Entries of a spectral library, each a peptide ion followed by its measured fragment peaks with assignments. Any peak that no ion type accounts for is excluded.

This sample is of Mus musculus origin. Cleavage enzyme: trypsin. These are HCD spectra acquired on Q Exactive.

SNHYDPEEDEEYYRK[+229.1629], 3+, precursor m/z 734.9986
[
102.056 : 25 [immonium E]
110.072 : 1000 [immonium H]
136.076 : 232 [immonium Y]
184.072 : 20 [b2-H2O]
199.108 : 94 [PE-CO internal]
227.103 : 103 [PE internal]
230.171 : 573 [tag ion]
245.077 : 51 [ED internal]
252.109 : 21 [NH internal]
273.135 : 164 [HY-CO internal]
301.130 : 181 [HY internal]
321.131 : 475 [b3-H2O]
322.115 : 346 [b3-NH3]
339.142 : 302 [b3]
356.145 : 22 [PEE internal]
376.276 : 343 [y1]
416.156 : 95 [HYD internal]
429.757 : 139 [y4^2+]
471.172 : 70 [DPEE internal]
485.179 : 28 [b4-NH3]
494.278 : 191 [y5^2+]
515.351 : 78 [y2-NH3]
532.373 : 22 [y2]
549.794 : 48 [y6-H2O^2+]
558.799 : 384 [y6^2+]
600.209 : 72 [b5-NH3]
616.315 : 52 [y7^2+]
616.813 : 63 [y7^2+ isotope]
617.232 : 51 [b5]
678.412 : 108 [y3-NH3]
680.832 : 97 [y8^2+]
681.334 : 103 [y8^2+ isotope]
793.881 : 732 [y10^2+]
794.383 : 886 [y10^2+ isotope]
841.477 : 65 [y4-NH3]
851.395 : 81 [y11^2+]
858.511 : 46 [y4]
1116.583 : 44 [y6]
]
P(correct): 0.99